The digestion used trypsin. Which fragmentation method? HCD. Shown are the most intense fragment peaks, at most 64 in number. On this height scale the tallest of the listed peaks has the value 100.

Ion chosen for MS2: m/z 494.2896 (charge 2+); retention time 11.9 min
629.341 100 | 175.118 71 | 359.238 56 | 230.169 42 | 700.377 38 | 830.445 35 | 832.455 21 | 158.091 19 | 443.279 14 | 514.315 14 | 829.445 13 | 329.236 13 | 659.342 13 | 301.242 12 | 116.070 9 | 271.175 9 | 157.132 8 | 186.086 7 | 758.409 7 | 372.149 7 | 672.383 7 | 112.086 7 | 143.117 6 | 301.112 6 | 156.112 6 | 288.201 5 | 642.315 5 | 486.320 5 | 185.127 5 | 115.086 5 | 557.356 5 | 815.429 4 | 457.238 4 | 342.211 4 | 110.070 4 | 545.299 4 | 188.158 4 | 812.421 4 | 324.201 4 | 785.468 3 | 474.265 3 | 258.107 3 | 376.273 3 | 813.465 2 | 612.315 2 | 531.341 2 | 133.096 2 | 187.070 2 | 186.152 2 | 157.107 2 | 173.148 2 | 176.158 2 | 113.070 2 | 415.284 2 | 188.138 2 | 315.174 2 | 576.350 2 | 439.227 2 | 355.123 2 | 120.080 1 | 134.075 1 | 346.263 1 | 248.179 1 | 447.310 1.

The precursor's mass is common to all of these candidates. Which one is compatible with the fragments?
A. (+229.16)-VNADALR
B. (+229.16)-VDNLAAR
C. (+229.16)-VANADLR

Candidate A. Number of matched b and y ions: 12 for A, 4 for B and 8 for C.

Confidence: 99%
Peak identities:
629.341 b4
175.118 y1
359.238 y3
230.169 tag ion
700.377 b5
158.091 y1-NH3
443.279 b2
514.315 b3
329.236 b1
659.342 y6
301.242 a1
271.175 y2-NH3
157.132 internal-AL-CO
186.086 internal-NA
372.149 internal-NADA
672.383 a5
112.086 R-NH3 immonium
301.112 internal-NAD
288.201 y2
642.315 y6-NH3
486.320 a3
185.127 internal-AL
457.238 y4-NH3
342.211 y3-NH3
545.299 y5
785.468 a6
474.265 y4
258.107 internal-ADA
813.465 b6
612.315 b4-NH3
187.070 internal-AD
157.107 y1-H2O
415.284 a2